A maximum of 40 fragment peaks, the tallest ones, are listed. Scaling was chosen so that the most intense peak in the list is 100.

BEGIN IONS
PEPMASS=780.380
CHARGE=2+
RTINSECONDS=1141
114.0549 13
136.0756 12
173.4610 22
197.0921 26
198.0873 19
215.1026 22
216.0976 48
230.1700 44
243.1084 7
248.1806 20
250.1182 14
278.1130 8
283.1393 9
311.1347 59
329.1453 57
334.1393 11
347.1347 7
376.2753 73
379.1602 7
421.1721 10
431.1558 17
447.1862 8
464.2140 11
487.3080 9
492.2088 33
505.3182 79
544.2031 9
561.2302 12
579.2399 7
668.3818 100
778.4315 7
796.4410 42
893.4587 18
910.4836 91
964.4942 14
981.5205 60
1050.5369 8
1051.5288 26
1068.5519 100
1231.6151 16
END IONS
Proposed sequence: (+42.01)-ATNYSANQYEK(+229.16)
Match confidence: 99%
Elemental formula: C65[13C]4H103N16[15N]O24
Matched intensity: 91%
Species: Homo sapiens
Identified fragments: y7 1068.5519 | y3 668.3818 | y5 910.4836 | y2 505.3182 | y1 376.2753 | y6 981.5205 | b3-H2O 311.1347 | b3 329.1453 | TN internal 216.0976 | tag ion 230.1700 | y4 796.4410 | b4 492.2088 | y7-NH3 1051.5288 | b2-H2O 197.0921 | b2 215.1026 | TN-H2O internal 198.0873 | y5-NH3 893.4587 | y8 1231.6151 | NY-CO internal 250.1182 | y6-NH3 964.4942 | b1 114.0549 | imm Y 136.0756 | b5-H2O 561.2302 | a4 464.2140 | QYE internal 421.1721 | y2-H2O 487.3080 | NY internal 278.1130 | y7-H2O 1050.5369 | TNY internal 379.1602 | NQ internal 243.1084 | b5 579.2399 | y4-H2O 778.4315

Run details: The sample was prepared from Homo sapiens. Sample conditions: material: sperm from semen; clinical group: normal. Protein cleavage by trypsin. Measured on Orbitrap Fusion (HCD).